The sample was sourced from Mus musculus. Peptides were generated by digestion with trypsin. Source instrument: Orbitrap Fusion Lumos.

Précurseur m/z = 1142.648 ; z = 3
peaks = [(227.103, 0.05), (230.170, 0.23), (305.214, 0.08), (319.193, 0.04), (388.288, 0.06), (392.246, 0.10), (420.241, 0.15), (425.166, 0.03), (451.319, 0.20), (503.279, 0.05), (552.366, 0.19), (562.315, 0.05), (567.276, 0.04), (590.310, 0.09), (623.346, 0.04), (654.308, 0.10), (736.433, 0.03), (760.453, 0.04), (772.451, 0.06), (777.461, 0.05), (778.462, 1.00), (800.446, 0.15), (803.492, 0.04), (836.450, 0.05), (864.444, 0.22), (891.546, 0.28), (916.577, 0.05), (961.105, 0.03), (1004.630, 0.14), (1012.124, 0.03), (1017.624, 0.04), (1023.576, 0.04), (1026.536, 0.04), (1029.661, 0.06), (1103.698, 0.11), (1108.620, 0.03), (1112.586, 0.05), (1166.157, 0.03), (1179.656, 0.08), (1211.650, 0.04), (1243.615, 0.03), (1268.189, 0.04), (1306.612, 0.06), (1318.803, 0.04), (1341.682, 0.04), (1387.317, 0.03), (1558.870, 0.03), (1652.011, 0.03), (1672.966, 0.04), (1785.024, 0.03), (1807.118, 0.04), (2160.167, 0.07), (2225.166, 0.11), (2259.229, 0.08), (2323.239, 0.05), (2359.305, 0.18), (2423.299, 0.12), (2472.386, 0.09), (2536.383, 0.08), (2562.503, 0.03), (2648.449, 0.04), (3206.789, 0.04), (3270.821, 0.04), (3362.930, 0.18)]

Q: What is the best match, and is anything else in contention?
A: (+304.21)-DM(+15.99)SPLPESEVTLGK(+304.21)DVVILPETK(+304.21) (99%)

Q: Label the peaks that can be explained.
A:
227.103: internal-PE
305.214: intact tag
392.246: a1
420.241: b1
451.319: y1
503.279: b2-CH4SO
552.366: y2
567.276: b2
590.310: b3-CH4SO
654.308: b3
760.453: y4-H2O
778.462: y4
800.446: b5-CH4SO
836.450: a5
864.444: b5
891.546: y5
1004.630: y6
1026.536: b7-CH4SO
1103.698: y7
1112.586: b15^2
1211.650: b17^2
1268.189: b18^2
1306.612: b9
1341.682: b10-CH4SO
1807.118: y11
2160.167: b15-CH4SO
2259.229: b16-CH4SO
2323.239: b16
2562.503: y18
2648.449: b19

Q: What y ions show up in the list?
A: y1, y2, y4, y5, y6, y7, y11 and y18.

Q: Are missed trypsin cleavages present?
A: After K14; 1 in total.

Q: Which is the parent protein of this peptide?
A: Microtubule-associated protein 4 (Map4, P27546), residues 473 to 495.